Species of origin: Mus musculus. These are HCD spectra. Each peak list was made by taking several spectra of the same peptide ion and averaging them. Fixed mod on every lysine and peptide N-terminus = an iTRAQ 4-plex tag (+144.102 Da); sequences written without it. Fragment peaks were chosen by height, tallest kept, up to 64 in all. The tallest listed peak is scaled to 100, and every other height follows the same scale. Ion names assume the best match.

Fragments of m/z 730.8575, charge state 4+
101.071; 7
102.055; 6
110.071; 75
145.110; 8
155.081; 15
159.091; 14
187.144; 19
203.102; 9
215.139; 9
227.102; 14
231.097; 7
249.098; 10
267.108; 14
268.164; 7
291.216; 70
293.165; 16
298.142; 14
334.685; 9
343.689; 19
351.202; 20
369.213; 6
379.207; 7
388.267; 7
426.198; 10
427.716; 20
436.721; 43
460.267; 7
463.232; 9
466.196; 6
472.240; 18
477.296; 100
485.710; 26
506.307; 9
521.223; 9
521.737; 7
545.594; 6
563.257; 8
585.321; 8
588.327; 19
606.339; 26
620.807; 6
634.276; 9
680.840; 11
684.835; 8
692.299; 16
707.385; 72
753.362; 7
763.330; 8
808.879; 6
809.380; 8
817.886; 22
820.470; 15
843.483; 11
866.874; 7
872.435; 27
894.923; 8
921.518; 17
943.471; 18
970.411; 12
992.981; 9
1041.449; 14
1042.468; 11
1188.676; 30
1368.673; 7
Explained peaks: y_2 = 477.296, H immonium = 110.071, y_4 = 707.385, y_1 = 291.216, b_7-H3PO4^2 = 436.721, y_9 = 1188.676, b_7-H3PO4 = 872.435, b_7^2 = 485.710, y_3 = 606.339, b_14-H3PO4^2 = 817.886, b_5-H3PO4^2 = 343.689, y_3-H2O = 588.327, b_8-H3PO4^2 = 472.240, b_8-H3PO4 = 943.471, y_6 = 921.518, internal PEAQHE = 692.299, b_4-H3PO4^2 = 293.165, y_5 = 820.470, internal PG = 155.081, internal HE = 267.108, W immonium = 159.091, internal APE = 298.142, internal PE = 227.102, b_8 = 1041.449, b_7 = 970.411, b_18-NH3^2 = 1042.468, internal HE-H2O = 249.098, internal PEAQ = 426.198, b_8^2 = 521.223, b_2^2 = 215.139, internal TE-CO = 203.102, b_10^2 = 634.276, whole tag = 145.110, b_12-H3PO4^2 = 684.835, b_16-H3PO4^2 = 894.923, b_4-H3PO4 = 585.321, internal PEAQH = 563.257, b_14^2 = 866.874, internal TE = 231.097, internal PGI = 268.164, b_13-H3PO4^2 = 753.362, b_12-H3PO4 = 1368.673, Q immonium = 101.071, y_2-NH3 = 460.267, b_6-H3PO4^2 = 379.207, b_11-H3PO4^2 = 620.807, internal PGIT = 369.213, E immonium = 102.055
Leading candidate: RQSS[+79.9663]TADAPEAQHEPGITITEWK [0.70] or RQS[+79.9663]STADAPEAQHEPGITITEWK [0.20]
Protein match: Phosphorylase b kinase regulatory subunit beta (Phkb, Q7TSH2)
Location: 690-712